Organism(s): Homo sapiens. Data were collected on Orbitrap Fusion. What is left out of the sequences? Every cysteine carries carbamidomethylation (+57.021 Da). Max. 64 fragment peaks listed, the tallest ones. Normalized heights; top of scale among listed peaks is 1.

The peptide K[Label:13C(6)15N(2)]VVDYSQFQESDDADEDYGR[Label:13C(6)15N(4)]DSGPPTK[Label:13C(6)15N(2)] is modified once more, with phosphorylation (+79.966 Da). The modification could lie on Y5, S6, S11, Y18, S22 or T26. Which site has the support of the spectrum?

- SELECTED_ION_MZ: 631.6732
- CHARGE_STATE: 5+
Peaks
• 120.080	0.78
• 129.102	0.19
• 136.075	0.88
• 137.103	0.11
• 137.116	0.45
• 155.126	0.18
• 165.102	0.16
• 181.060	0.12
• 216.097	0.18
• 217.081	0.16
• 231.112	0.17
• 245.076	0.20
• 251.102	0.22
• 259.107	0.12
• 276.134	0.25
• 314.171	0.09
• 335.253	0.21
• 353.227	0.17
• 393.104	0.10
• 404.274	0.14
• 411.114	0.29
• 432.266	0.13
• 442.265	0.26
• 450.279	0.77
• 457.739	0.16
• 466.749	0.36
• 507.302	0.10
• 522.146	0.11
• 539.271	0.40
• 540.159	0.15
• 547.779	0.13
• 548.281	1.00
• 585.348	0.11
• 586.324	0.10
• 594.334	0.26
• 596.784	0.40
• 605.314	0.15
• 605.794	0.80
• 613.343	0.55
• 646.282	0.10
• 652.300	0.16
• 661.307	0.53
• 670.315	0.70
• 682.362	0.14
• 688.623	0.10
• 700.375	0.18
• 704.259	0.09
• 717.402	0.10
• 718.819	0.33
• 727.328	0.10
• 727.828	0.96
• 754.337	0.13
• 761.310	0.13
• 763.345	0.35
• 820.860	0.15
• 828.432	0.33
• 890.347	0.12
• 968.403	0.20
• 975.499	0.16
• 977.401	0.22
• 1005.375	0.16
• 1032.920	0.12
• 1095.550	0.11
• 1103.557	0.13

There is a fit between b6 at 700.375, b7 at 828.432 and b8 at 975.499 and S11, and none between b6 at 700.375, b7 at 828.432 and b8 at 975.499 and S6. Modification at S11 explains b5 at 613.343, b6 at 700.375 and b7 at 828.432; modification at Y5 does not. Placement on S11 fits y10^2+ at 548.281, y11^2+ at 605.794 and y13^2+ at 727.828; placement on Y18 does not. The site is S11, that is, K[Label:13C(6)15N(2)]VVDYSQFQES[Phospho]DDADEDYGR[Label:13C(6)15N(4)]DSGPPTK[Label:13C(6)15N(2)].

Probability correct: 0.99
Peak labels: 136.075: imm(Y); 137.116: y1-H2O; 155.126: y1; 216.097: internal SQ; 217.081: internal DE-CO; 245.076: internal DE; 251.102: internal YS; 276.134: internal QF; 314.171: internal VVD; 335.253: b3; 353.227: y3; 432.266: b4-H2O; 450.279: b4; 457.739: y9-H2O^2+; 466.749: y9^2+; 507.302: y5; 539.271: y10-H2O^2+; 548.281: y10^2+; 585.348: a5; 594.334: y6; 596.784: y11-H2O^2+; 605.794: y11^2+; 613.343: b5; 661.307: y12-H2O^2+; 670.315: y12^2+; 682.362: b6-H2O; 700.375: b6; 718.819: y13-H2O^2+; 727.828: y13^2+; 754.337: y14-H2O^2+; 763.345: y14^2+; 820.860: y15^2+; 828.432: b7; 975.499: b8; 977.401: y18-H3PO4^2+; 1095.550: y10; 1103.557: b9